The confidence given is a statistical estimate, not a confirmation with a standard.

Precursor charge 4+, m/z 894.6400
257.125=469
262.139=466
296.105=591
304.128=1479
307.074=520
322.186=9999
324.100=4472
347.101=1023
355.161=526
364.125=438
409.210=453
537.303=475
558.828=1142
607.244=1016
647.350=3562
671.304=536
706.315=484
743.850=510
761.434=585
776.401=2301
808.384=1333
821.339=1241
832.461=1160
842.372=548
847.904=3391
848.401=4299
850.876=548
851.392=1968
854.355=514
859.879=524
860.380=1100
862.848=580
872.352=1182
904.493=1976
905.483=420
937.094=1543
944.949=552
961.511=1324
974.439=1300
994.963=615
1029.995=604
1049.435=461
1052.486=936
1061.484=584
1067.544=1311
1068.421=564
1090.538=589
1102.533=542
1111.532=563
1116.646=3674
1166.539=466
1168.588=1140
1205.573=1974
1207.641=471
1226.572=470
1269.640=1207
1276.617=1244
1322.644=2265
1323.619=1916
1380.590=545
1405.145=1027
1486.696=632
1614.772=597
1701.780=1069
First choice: YC[Carbamidomethyl]ADQQPENHEVDTSVSGAGC[Carbamidomethyl]TTYKEPLDFR via the M+1 peak (prob. 85%)
PTMs: carbamidomethylation on C2 and carbamidomethylation on C21 | Formula: C150H224N42O56S2 | Calculated monoisotopic mass: 3573.5413 Da | Protein: RAB7A-interacting MON1-CCZ1 complex subunit 1 (RIMOC1, A6NDU8) | Precursor neutral mass: 3574.531 Da (M+1 peak)
Interpreted peaks:
322.186,y2
647.350,y5
776.401,y6
904.493,y7
1067.544,y8
1168.588,y9
1269.640,y10
1486.696,y12
743.850,y12^2
1614.772,y14
1701.780,y15
851.392,y15^2
994.963,y18^2
1052.486,y19^2
1166.539,y21^2
1405.145,y25^2
937.094,y25^3
324.100,b2
1226.572,y22-17^2
296.105,a2
257.125,int QQ
347.101,int C[Carbamidomethyl]AD
355.161,int QPE
607.244,int PENHE
706.315,int PENHEV

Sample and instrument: Species: Homo sapiens. Conditions of this sample: clinical group: rheumatoid arthritis; material: CD8+ T cells; treatment: tocilizumab; time: 4 months; method: LC-MS/MS Q Exactive. Peptides were produced with trypsin as the protease. Note that fragmentation was by HCD.